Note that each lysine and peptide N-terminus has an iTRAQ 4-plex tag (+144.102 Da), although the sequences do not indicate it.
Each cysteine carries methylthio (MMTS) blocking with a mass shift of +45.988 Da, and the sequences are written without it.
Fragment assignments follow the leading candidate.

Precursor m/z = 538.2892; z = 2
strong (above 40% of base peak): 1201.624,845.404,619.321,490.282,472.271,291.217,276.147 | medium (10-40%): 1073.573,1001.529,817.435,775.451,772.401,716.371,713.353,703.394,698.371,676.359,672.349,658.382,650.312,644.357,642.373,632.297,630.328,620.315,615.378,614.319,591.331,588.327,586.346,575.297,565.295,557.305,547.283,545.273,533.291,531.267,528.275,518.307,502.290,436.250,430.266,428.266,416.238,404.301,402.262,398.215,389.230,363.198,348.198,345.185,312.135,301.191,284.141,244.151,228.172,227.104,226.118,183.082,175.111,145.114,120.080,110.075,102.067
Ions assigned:
mz,ion
276.147,b1
389.230,b2
490.282,b3
619.321,b4
716.371,b5
845.404,b6
472.271,b3-H2O
698.371,b5-H2O
First choice: MLTEPEVI
Chance of being right: 0.99
Calculated mass: 1074.5753 Da; Share of listed intensity explained: 26%; Bond coverage: 6 of 7; Protein: dTDP-4-dehydrorhamnose reductase (rfbD, A0A2W1K761); Position in protein: 282-289; Species: Acidithiobacillus ferrooxidans; Observed mass: 1074.564 Da; Order not shown by the fragments: V7-I8

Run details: The biological source of the sample is Acidithiobacillus ferrooxidans ATCC 53993. The sample: strain: ATCC 53993; material: cells; itraq mix: control (114), adapted to 100 mM CdSO4 (115), 60 min shock in 75 mM CdSO4 (116). Digest: trypsin. Spectra from TripleTOF 5600.